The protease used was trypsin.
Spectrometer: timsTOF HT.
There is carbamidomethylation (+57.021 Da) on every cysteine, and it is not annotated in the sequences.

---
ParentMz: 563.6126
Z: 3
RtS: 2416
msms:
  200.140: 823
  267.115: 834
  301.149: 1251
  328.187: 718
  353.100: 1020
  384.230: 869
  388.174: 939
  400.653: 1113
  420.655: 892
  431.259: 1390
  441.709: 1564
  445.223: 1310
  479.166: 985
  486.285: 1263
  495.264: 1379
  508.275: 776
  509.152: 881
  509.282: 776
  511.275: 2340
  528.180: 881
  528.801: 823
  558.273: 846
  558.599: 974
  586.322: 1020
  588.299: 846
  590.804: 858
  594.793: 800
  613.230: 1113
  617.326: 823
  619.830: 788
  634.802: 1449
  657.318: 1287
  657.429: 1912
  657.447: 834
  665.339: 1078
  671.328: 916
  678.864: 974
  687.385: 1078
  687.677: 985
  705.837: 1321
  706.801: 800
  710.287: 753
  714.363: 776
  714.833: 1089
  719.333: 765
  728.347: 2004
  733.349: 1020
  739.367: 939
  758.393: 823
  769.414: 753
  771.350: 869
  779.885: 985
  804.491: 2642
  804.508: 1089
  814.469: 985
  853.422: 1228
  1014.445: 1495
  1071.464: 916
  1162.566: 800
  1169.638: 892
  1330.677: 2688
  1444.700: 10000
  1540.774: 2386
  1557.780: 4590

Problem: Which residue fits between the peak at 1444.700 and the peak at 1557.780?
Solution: The interval measures 113.080 and matches leucine or isoleucine (L/I), residue mass 113.084.

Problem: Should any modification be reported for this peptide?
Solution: No, there is none to report.

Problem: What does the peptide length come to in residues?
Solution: Number of residues: 14.

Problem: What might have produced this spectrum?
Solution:
  MLDCNNHFLIGNLK (confidence 0.99)

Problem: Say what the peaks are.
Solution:
431.259  y4
657.429  y6
665.339  y11++
706.801  b12-NH3++
804.491  y7
1169.638  y10
1444.700  y12
1540.774  y13-NH3
1557.780  y13

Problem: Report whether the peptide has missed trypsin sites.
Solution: No missed sites.

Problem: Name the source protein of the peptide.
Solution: Ecotin (D1632_08675, A0A3M7LAA9), residues 70 to 83.